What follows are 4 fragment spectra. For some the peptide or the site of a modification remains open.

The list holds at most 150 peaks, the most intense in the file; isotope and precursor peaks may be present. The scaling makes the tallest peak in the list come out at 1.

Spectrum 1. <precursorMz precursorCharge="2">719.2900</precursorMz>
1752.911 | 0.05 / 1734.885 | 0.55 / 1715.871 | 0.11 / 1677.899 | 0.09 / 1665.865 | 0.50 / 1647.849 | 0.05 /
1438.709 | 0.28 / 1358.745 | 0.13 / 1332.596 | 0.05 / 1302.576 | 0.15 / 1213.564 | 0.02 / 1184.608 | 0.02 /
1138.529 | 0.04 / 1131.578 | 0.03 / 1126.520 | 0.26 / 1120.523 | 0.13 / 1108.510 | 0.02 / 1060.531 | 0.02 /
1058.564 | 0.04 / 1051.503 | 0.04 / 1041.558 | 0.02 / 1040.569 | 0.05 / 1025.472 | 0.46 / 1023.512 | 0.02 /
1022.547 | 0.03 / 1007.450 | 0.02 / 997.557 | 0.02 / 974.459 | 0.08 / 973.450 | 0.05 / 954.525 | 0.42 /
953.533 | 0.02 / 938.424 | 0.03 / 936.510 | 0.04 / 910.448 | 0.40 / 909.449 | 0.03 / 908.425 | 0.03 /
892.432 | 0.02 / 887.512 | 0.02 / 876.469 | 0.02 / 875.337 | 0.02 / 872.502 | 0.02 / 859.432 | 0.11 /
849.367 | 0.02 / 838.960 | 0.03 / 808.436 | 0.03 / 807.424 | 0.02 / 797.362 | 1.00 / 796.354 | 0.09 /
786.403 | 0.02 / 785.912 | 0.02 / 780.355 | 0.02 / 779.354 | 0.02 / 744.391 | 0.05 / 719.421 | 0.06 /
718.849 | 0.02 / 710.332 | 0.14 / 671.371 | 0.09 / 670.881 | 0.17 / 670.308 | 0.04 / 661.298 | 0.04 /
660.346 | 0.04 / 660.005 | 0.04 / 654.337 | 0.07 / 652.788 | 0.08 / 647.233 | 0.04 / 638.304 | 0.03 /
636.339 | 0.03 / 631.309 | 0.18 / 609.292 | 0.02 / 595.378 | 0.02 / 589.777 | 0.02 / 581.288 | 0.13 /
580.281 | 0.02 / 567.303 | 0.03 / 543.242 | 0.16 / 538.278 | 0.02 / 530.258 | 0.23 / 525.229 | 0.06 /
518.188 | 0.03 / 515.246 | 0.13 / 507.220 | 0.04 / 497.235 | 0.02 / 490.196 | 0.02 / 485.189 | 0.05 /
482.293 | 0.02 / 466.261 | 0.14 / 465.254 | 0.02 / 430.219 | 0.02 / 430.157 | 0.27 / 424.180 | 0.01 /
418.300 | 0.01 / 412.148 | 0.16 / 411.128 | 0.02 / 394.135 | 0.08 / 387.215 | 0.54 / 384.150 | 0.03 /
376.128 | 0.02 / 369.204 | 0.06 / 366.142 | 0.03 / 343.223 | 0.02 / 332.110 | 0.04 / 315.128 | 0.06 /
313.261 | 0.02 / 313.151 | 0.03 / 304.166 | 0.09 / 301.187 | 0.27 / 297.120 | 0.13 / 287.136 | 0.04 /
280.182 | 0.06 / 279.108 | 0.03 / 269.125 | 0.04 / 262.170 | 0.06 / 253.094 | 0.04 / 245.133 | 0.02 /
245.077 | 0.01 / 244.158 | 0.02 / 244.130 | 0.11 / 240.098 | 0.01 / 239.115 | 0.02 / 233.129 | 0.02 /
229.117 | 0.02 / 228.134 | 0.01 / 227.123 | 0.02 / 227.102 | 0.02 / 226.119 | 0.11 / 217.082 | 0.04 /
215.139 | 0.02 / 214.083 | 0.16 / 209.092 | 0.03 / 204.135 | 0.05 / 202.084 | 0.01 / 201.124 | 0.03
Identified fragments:
y2 +EK(+4) 280.18
y3 +W 466.26
y4 +D 581.29
y5 +E 710.33
y6 +S 797.36
y7 +I 910.45
y8 +D 1025.47
y9 +T 1126.52
y10 +S 1213.56
y2-H2O 262.17
y6-H2O 779.35
y7-H2O 892.43
y9-H2O 1108.51
b3-H3PO4 214.08
b4-H3PO4 315.13
b5-H3PO4 430.16
b6-H3PO4 543.24
precursor-H3PO4(2+) 670.31
int(SED) 332.11
int(SEDW) 518.19
Likeliest peptide: GS(ph)STDISEDWEK(+4) 60%; or GSS(ph)TDISEDWEK(+4) 40%
Same sequence; the site is what is uncertain.

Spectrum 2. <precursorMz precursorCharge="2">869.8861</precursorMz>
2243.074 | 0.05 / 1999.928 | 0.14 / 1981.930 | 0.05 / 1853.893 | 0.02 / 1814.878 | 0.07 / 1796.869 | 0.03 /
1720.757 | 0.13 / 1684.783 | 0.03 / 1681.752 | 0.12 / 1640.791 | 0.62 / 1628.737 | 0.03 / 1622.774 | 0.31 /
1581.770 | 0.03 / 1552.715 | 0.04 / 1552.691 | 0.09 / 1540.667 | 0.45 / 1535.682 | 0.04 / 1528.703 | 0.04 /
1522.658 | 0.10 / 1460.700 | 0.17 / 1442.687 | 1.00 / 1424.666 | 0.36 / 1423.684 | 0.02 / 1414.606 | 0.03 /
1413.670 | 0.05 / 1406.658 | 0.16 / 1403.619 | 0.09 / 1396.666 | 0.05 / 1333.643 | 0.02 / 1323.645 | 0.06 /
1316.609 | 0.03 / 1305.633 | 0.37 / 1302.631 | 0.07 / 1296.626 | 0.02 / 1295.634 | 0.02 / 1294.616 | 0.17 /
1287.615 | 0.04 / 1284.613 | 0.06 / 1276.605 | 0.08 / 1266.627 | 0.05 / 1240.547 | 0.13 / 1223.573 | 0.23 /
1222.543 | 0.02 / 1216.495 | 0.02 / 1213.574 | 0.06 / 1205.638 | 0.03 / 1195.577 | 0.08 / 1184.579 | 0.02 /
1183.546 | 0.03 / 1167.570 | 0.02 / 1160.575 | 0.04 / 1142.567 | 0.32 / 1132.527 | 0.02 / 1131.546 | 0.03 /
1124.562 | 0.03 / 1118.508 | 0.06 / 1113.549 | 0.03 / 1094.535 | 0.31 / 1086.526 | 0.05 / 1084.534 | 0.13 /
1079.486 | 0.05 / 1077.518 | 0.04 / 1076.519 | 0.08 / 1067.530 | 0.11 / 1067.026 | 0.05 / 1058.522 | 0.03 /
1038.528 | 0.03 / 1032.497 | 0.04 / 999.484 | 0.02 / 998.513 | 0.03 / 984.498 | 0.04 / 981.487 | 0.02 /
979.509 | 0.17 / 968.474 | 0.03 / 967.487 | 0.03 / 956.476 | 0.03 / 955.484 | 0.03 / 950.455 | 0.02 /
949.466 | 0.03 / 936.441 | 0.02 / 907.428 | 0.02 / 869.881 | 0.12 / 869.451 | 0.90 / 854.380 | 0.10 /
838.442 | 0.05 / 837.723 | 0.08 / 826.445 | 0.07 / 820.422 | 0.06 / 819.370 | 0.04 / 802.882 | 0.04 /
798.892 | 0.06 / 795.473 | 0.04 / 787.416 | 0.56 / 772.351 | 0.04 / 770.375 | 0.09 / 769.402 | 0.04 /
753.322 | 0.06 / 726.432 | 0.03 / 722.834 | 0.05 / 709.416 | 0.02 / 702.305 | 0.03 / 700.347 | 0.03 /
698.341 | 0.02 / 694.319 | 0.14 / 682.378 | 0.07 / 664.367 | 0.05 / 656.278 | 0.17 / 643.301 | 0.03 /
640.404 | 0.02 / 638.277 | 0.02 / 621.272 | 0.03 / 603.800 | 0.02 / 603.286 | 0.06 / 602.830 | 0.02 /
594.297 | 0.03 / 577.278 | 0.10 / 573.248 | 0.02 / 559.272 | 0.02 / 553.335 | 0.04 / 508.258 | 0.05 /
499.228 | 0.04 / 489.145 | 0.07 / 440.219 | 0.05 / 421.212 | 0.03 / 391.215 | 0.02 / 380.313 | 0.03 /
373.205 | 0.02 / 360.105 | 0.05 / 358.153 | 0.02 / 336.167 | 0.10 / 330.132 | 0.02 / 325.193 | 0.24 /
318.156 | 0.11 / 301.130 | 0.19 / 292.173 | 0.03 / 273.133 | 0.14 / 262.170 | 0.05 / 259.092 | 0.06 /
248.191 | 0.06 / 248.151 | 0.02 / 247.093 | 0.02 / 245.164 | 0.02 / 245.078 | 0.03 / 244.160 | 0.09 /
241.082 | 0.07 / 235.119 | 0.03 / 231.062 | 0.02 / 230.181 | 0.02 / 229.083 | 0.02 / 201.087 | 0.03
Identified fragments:
y3 +GSR(+6) 325.19
y4 +D 440.22
y5 +H 577.28
y7 +PL 787.42
y11 1240.55
y12 +Y 1403.62
y12(2+) 702.31
y13 +H 1540.67
y14(2+) +P 819.37
b3 +TPH 336.17
b4 +Y 499.23
y5-H2O 559.27
y7-H2O 769.40
y9-H3PO4 998.51
y11-H3PO4 1142.57
y11-H2O 1222.54
y12-H3PO4 1305.63
y13-H3PO4 1442.69
y13-H2O 1522.66
b3-H2O 318.16
b8-H3PO4 854.38
b12-H3PO4 1316.61
precursor(2+) 869.88
int(HYG) 358.15
Likeliest peptide: TPHYGSQT(ph)PLHDGSR(+6) 95%

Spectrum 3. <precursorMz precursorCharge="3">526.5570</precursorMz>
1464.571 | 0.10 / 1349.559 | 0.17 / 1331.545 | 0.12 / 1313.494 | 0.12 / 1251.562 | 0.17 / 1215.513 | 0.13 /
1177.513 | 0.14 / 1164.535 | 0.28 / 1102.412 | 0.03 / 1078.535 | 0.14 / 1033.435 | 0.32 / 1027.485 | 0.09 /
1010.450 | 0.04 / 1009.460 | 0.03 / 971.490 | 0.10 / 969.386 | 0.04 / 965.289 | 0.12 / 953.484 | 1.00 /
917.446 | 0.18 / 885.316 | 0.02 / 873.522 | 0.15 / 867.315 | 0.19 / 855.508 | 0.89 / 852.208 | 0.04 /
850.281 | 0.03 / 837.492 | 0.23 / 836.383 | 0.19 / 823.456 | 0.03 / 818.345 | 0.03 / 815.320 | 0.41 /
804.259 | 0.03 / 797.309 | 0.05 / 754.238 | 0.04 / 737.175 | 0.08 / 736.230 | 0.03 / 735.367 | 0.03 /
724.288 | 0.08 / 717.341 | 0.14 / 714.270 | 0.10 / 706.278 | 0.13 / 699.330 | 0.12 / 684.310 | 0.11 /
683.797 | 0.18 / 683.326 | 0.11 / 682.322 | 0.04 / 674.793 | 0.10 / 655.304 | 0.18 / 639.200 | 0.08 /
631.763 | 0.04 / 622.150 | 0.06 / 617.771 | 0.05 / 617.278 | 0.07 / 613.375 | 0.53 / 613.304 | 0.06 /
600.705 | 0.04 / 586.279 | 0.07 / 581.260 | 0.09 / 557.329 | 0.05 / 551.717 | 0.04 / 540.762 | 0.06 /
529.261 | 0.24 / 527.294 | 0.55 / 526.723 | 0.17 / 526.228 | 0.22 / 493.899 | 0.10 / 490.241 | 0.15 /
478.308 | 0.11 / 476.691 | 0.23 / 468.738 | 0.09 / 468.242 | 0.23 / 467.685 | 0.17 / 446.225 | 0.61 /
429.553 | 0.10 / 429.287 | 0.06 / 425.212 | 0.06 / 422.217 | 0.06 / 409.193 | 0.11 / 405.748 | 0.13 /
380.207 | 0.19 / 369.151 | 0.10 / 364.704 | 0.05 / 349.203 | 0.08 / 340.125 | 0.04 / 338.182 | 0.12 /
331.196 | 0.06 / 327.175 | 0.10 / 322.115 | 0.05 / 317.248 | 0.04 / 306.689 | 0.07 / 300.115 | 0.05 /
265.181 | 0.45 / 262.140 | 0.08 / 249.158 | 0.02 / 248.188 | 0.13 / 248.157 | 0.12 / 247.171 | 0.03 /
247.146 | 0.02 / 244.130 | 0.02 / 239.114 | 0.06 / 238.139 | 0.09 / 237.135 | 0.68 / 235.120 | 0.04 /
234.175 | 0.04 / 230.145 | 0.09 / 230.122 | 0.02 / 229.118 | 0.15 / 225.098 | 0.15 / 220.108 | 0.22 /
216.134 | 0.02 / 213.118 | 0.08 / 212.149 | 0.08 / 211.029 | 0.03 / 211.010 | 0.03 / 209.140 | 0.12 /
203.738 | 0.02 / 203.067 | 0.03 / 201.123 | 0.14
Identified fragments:
y2 +NK(+4) 265.18
y3 +D 380.21
y5 +TK(+4) 613.38
y6(2+) +D 364.70
y7(2+) +D 422.22
y10(2+) +HS(ph)D 631.76
y11 +S 1349.56
y12 +D 1464.57
b2 +LD 229.12
b8 965.29
b11 +TK(+4)D 1313.49
b12(2+) +N 714.27
y2-H2O 247.17
y2-NH3 248.16
y9-H3PO4 1027.49
y10-H3PO4 1164.54
y11-H3PO4 1251.56
y11-H2O 1331.55
y12-H3PO4(2+) 683.80
b8-H3PO4 867.32
b11-H3PO4 1215.51
a2 201.12
precursor-H3PO4(3+) 493.90
int(DSH-H2O) 322.12
int(DSH) 340.13
int(DTK(+4)) 349.20
b2 13C 230.12
y2-NH3 13C 249.16
Likeliest peptide: LDSHS(ph)DDDTK(+4)DNK(+4) 95%

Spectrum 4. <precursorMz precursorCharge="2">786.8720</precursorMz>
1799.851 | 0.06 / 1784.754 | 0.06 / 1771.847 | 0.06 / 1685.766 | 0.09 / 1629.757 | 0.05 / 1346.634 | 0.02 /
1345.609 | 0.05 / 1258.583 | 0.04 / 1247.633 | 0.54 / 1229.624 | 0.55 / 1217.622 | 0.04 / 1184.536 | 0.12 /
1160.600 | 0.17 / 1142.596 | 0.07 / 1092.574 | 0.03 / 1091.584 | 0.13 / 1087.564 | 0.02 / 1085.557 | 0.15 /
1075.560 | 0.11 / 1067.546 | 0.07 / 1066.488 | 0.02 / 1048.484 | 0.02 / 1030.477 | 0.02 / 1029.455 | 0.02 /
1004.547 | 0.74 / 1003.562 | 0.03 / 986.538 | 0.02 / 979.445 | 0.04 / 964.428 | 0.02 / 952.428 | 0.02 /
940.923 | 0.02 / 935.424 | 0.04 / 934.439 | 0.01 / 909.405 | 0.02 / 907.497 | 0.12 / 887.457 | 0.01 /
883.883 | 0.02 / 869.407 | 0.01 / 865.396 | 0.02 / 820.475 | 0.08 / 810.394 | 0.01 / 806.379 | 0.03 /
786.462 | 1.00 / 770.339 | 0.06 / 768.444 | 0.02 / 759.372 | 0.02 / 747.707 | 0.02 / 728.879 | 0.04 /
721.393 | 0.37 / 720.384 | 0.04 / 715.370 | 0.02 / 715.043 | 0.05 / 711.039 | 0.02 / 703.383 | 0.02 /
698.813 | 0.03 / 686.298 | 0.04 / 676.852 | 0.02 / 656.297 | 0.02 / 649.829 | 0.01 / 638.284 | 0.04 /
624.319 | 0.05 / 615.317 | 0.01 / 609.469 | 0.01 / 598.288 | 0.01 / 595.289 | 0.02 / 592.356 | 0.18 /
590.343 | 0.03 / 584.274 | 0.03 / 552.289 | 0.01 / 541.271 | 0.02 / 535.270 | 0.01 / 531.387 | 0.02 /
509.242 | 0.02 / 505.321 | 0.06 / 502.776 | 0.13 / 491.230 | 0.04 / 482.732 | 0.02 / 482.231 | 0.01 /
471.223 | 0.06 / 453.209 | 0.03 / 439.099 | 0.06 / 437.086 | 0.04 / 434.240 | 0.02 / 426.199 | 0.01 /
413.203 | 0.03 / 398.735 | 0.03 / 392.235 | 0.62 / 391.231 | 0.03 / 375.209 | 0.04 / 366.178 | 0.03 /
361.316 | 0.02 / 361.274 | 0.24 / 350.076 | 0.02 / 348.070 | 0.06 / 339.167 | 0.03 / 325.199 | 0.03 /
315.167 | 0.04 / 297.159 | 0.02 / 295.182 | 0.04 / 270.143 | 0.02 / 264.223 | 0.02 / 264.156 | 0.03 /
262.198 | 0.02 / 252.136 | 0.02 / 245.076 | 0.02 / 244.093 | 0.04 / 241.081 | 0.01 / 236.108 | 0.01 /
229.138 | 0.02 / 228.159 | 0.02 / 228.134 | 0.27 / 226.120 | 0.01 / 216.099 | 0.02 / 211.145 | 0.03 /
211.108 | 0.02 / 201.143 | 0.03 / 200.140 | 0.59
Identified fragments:
y3 +GGR(+6) 295.18
y4 +P 392.24
y5 +L 505.32
y6 +S 592.36
y7 +E 721.39
y8 +V 820.48
y9 +S 907.50
y10 +P 1004.55
y10(2+) 502.78
y11 +S 1091.58
y12 +S(ph) 1258.58
y13 +S 1345.61
b2 +NI 228.13
b3 +S 315.17
y4-NH3 375.21
y7-H2O 703.38
y10-H2O 986.54
y12-H3PO4 1160.60
y13-H3PO4 1247.63
y13-H3PO4(2+) 624.32
b2-NH3 211.11
b3-H2O 297.16
b5-H3PO4 471.22
a2 200.14
int(LP) 211.15
int(PSVE) 413.20
a2 13C 201.14
b2 13C 229.14
Likeliest peptide: NISS(ph)SPSVESLPGGR(+6) 98%

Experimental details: Source organism: Homo sapiens. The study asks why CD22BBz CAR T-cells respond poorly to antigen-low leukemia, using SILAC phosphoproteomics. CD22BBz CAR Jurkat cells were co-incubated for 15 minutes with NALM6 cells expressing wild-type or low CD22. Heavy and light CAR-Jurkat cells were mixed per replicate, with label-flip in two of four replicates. Digest: trypsin. The instrument was Q Exactive HF-X. Charge deconvolution was applied to those fragments whose charge was readable.